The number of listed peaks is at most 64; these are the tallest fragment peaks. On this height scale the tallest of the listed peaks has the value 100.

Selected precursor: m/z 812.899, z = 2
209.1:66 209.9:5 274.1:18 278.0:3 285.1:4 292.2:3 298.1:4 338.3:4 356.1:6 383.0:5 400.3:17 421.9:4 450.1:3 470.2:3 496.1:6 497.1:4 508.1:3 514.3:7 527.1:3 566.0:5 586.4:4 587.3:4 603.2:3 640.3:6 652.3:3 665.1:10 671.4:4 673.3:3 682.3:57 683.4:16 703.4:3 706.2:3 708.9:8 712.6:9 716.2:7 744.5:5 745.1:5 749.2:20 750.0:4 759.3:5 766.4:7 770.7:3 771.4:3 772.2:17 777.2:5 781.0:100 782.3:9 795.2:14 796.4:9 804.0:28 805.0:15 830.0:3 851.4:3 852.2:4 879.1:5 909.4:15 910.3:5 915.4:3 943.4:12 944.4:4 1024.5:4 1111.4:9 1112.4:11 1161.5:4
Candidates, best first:
1) HAM(ox)GTSDNIPANPKR: 0.99
Modifications: oxidation on M3; Elemental formula: C66H109N23O23S; Calculated monoisotopic mass: 1623.7787 Da; Matched intensity: 46%; Bonds covered: 8 of 14; Source protein: Probable siderophore-binding lipoprotein YfiY (yfiY, O31567); Protein's organism: Bacillus subtilis; Neutral mass: 1623.783 Da; Stretches of unproven order: G4-S6, P10-N12, P13-R15
Annotated peaks: 400.3 [y3], 682.3 [y6], 795.2 [y7], 909.4 [y8], 1024.5 [y9], 708.9 [y13^2], 744.5 [y14^2], 209.1 [b2], 356.1 [b3], 716.2 [b7], 943.4 [b9], 285.1 [y2-18], 496.1 [b5-18], 915.4 [a9], 1111.4 [b11 or y10], 804.0 [precursor-18^2], 683.4 [y6 13C], 796.4 [y7 13C], 910.3 [y8 13C], 944.4 [b9 13C]

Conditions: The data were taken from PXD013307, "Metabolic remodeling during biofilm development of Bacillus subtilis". The sample derives from Bacillus subtilis subsp. subtilis NCIB 3610 = ATCC 6051 = DSM 10. Sample conditions: strain: NCIB 3610; material: pellicle biofilm cells; time: 32 h. The protease used was trypsin. Fragmentation was done with HCD. Expect fragment mass errors of up to 0.5 m/z.